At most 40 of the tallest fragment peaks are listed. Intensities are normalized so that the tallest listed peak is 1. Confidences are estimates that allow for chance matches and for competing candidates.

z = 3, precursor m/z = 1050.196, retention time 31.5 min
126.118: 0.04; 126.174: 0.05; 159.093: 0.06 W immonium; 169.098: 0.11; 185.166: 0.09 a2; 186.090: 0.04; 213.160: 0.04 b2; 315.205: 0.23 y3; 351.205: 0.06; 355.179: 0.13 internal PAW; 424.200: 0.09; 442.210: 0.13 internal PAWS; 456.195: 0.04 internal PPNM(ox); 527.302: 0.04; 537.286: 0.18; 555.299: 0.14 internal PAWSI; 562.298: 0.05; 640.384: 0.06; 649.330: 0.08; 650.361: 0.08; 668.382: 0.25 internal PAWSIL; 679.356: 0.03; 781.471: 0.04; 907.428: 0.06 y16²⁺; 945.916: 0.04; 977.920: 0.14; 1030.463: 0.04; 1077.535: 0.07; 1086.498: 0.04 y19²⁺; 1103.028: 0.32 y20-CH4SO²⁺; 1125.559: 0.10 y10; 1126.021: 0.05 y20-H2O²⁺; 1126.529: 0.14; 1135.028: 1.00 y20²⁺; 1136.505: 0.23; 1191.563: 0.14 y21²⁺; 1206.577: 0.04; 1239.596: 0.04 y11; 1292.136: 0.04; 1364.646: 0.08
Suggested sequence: IVPAWSILPPNM(ox)PGYQENPSGYKYDPAK [high]
PTMs: oxidation on M12
Calculated mass: 3147.5376 Da
Share of listed intensity explained: 62%
Bonds covered: 8 of 27
Species: Acididesulfobacillus acetoxydans
Order not fixed by the main ion series: I1-V2, P3-I7, P10-M12, P13-E17, P19-D25, P26-K28

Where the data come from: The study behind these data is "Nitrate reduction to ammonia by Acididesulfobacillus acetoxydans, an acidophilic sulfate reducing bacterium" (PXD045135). Sample source (organism): Acididesulfobacillus acetoxydans. Recorded for this sample: strain: DSM 29876; material: cells; medium: anoxic basal medium with glycerol and yeast extract; time: mid-exponential phase; treatment: nitrate as electron acceptor (20 mM nitrate). The digest was prepared with trypsin. Instrument and fragmentation method: Orbitrap Exploris 480, HCD.